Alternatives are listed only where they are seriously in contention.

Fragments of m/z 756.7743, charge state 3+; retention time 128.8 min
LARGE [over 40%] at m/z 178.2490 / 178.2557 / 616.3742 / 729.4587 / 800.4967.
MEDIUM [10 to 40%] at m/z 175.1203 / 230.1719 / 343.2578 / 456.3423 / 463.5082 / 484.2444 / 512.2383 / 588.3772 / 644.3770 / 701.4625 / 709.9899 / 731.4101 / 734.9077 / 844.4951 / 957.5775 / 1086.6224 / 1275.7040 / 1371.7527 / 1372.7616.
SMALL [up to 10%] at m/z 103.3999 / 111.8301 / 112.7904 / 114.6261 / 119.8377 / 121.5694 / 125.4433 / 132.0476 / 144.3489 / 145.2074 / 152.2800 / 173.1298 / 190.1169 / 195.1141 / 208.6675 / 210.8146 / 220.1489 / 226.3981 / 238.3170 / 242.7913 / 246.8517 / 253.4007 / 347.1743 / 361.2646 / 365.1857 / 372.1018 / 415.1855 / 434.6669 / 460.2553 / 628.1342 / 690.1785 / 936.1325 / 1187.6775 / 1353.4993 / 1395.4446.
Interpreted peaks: 175.1203 y1 +R, 460.2553 y4 +GLD, 644.3770 y6 +AL, 731.4101 y7 +S, 844.4951 y8 +L, 957.5775 y9 +I, 1086.6224 y10 +E, 1187.6775 y11 +T, 1371.7527 y13 +PS, 734.9077 y14++ +P, 343.2578 b1 +[+229.1629]-I, 456.3423 b2 +I, 616.3742 b3 +C[+57.0215], 729.4587 b4 +L, 800.4967 b5 +A, 588.3772 a3, 701.4625 a4, 195.1141 internal-PP, 415.1855 internal-PSTE, 512.2383 internal-PPSTE, 230.1719 tag ion, 1372.7616 y13 iso1
Leading candidate: [+229.1629]-IIC[+57.0215]LAPPSTEILSALGLDR
How sure: 0.99
Mods: a TMT 6/10/11-plex tag on the N-terminus and carbamidomethylation on C3
Calculated monoisotopic mass: 2267.2762 Da
Precursor mass error: +11.0 ppm
Bonds covered: 14 of 18

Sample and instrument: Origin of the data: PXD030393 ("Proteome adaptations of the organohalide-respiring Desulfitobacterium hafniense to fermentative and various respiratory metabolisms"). The sample was sourced from Desulfitobacterium hafniense DCB-2. Experimental condition: strain: DCB-2; material: cells; extract: OFF-Gel peptide fraction; fraction: 02. Digest: trypsin. Tandem mass spectra were obtained on Orbitrap Fusion Lumos by means of HCD fragmentation.